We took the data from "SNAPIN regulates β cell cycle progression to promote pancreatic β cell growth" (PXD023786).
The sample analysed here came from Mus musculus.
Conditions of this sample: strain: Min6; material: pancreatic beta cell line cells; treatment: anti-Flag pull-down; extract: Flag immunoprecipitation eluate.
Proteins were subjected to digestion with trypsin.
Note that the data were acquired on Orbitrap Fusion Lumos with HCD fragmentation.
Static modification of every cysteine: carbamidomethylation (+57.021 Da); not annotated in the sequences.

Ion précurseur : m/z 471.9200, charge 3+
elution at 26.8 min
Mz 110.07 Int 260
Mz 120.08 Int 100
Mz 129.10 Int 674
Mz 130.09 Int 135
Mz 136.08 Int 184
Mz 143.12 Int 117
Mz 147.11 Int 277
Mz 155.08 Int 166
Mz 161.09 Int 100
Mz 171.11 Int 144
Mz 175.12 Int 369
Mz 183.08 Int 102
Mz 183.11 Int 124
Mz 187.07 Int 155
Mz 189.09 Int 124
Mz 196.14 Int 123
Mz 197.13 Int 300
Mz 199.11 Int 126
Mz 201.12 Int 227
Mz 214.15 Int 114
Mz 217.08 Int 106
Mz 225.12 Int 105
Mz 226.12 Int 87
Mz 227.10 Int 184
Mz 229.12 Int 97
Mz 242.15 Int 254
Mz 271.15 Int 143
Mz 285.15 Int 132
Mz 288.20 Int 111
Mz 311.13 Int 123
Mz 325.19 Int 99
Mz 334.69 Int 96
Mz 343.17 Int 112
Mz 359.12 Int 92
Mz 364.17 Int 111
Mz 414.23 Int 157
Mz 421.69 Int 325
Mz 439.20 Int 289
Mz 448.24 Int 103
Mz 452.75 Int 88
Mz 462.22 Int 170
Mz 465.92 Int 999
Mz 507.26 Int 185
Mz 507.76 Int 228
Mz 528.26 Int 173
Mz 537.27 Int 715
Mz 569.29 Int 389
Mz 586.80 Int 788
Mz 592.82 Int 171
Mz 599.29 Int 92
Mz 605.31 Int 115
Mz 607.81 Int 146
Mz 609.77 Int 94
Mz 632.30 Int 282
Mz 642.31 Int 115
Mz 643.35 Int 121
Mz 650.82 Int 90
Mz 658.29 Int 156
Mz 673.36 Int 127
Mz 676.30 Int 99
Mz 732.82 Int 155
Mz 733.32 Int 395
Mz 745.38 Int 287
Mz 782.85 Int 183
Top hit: QLVEDRQEQIR
Probability correct: 99%
Mods: none
Monoisotopic mass: 1412.7372 Da
Measured neutral mass: 1412.738 Da
Order taken from the database: E4-R6, Q7-Q9
Peak annotations: 175.12 [y1], 214.15 [a2], 225.12 [b2-NH3], 242.15 [b2], 288.20 [y2], 465.92 [prec-H2O+++], 528.26 [y8-H2O++], 537.27 [y8++], 586.80 [y9++], 643.35 [y10++], 673.36 [y5]